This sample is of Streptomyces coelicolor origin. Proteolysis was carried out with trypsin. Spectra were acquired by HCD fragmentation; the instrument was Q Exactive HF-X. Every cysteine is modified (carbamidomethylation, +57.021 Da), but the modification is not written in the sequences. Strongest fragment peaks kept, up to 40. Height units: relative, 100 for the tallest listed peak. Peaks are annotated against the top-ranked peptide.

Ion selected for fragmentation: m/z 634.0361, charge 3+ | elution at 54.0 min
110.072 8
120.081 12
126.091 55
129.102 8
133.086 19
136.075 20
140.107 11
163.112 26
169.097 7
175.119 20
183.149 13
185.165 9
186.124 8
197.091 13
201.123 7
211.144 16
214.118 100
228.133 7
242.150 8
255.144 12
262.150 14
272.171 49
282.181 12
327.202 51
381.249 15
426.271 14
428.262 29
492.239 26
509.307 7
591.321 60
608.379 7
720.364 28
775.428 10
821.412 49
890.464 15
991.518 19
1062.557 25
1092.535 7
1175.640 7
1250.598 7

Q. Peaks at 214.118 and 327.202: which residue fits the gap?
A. Delta = 113.084; match: leucine or isoleucine (L/I) (residue mass 113.084).

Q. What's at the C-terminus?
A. Arginine (R).

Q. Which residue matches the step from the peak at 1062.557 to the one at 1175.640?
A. Between the peaks lies a gap of 113.083, matching leucine or isoleucine (L/I), for which the residue mass is 113.084.

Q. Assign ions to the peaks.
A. 175.119 = y1, 272.171 = y2, 186.124 = y3^2, 428.262 = y4, 591.321 = y5, 720.364 = y6, 821.412 = y7, 991.518 = y8, 1062.557 = y9, 1175.640 = y10, 214.118 = b2, 327.202 = b3, 426.271 = b4, 255.144 = y2-NH3, 197.091 = b2-NH3, 201.123 = int. SL, 228.133 = int. NL, 242.150 = int. AK(+42.01), 126.091 = immonium K(ac)-NH3, 136.075 = immonium Y

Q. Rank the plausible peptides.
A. VNLVVSLLAK(+42.01)TEYGVPR [high]

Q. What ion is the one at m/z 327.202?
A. m/z 327.202: b3, the first 3 residues (VNL), charge 1+.

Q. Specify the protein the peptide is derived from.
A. Trk system potassium uptake protein TrkA (SCO5875, O54141), residues 77 to 93.

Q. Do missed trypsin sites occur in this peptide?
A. No missed sites.